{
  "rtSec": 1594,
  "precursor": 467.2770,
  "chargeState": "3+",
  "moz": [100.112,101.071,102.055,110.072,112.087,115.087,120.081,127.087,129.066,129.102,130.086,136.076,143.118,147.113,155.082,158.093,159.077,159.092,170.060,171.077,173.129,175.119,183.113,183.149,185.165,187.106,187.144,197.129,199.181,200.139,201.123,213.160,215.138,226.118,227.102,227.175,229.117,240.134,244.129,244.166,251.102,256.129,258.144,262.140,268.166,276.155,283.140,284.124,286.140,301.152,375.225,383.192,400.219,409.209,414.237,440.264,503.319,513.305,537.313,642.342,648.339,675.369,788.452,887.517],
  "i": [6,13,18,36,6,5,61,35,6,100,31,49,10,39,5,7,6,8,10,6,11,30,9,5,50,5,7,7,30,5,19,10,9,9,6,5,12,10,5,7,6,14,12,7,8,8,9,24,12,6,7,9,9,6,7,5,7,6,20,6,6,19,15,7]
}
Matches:
1) VIK[Carbamidomethyl]DVLGDKVEK: 60%
2) VIKD[Carbamidomethyl]VLGDKVEK: 10%
3) [Carbamidomethyl]-VIKDVLGDKVEK: 5%
These differ only in where the modification sits.
Precursor neutral mass: 1398.809 Da
Interpreted peaks (first sequence):
| m/z | ion |
|---|---|
| 102.06 | Imm-E |
| 129.10 | y1-18 |
| 130.09 | y1-17 |
| 147.11 | y1 |
| 185.17 | a2 |
| 213.16 | b2 |
| 258.14 | y2-18 |
| 276.16 | y2 |
| 286.14 | internal LGD |
| 301.15 | internal GDK |
| 375.23 | y3 |
| 400.22 | internal K[Carbamidomethyl]DV |
| 414.24 | internal IK[Carbamidomethyl]D |
| 503.32 | y4 |
| 513.31 | b4 |
| 675.37 | y6 |
| 788.45 | y7 |
| 887.52 | y8 |

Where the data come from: Digestion of the proteins employed trypsin. Ions fragmented via HCD.